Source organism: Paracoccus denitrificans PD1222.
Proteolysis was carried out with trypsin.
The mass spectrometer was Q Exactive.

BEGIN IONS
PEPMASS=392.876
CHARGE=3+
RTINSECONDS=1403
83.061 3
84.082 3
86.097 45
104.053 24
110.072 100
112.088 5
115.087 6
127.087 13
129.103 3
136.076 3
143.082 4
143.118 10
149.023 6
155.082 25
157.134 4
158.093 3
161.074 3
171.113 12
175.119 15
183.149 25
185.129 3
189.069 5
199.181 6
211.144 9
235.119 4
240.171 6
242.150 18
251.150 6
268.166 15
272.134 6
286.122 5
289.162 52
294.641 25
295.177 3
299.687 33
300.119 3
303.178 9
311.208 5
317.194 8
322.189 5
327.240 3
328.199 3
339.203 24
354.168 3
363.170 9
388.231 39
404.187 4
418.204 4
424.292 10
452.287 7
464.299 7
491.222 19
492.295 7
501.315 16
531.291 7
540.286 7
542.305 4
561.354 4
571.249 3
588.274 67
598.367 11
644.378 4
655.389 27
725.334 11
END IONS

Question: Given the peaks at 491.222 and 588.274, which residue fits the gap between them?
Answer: Delta = 97.052; match: proline (P) (residue mass 97.053).

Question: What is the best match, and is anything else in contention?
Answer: PGLALHPSDNR
Chance of being right: 0.99

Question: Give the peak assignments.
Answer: imm L/I at 86.10 | imm H at 110.07 | imm R-NH3 at 112.09 | a2 at 127.09 | int. GL-CO at 143.12 | b2 at 155.08 | int. LA-CO at 157.13 | y1-NH3 at 158.09 | int. GL at 171.11 | y1 at 175.12 | int. LA at 185.13 | int. HP at 235.12 | a3 at 240.17 | int. GLA at 242.15 | int. LH at 251.15 | b3 at 268.17 | y2-NH3 at 272.13 | y2 at 289.16 | y5(2+) at 294.64 | b6(2+) at 295.18 | int. PSD at 300.12 | a4 at 311.21 | int. ALH at 322.19 | b4 at 339.20 | y6-H2O(2+) at 354.17 | y6(2+) at 363.17 | y3 at 404.19 | a5 at 424.29 | b5 at 452.29 | y4 at 491.22 | y10(2+) at 540.29 | y5-NH3 at 571.25 | y5 at 588.27 | y6 at 725.33

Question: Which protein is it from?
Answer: Precorrin-3 methyltransferase (Pden_2536, A1B529), residues 46 to 56.